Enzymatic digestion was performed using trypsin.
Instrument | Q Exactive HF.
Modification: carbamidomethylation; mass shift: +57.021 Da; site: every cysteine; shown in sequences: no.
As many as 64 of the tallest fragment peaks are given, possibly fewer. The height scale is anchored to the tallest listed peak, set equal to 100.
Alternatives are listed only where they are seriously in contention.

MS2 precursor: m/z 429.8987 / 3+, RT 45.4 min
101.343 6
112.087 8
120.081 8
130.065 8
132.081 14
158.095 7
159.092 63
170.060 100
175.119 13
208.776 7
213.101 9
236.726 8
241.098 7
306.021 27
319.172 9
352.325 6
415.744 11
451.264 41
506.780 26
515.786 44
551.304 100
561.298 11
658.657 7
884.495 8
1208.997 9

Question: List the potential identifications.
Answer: WAEALREISGR (99%)

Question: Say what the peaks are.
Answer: immonium R-NH3 at 112.087, immonium W at 159.092, y1 at 175.119, y3 at 319.172, y7^2+ at 415.744, y8^2+ at 451.264, y9-H2O^2+ at 506.780, y9^2+ at 515.786, y10^2+ at 551.304, y5 at 561.298, y8-NH3 at 884.495

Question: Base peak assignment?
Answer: m/z 551.304 is labelled y10^2+, which refers to the last 10 residues (AEALREISGR), charge 2+.

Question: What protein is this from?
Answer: V-type proton ATPase catalytic subunit A (ATP6V1A, P38606), residues 354 to 364.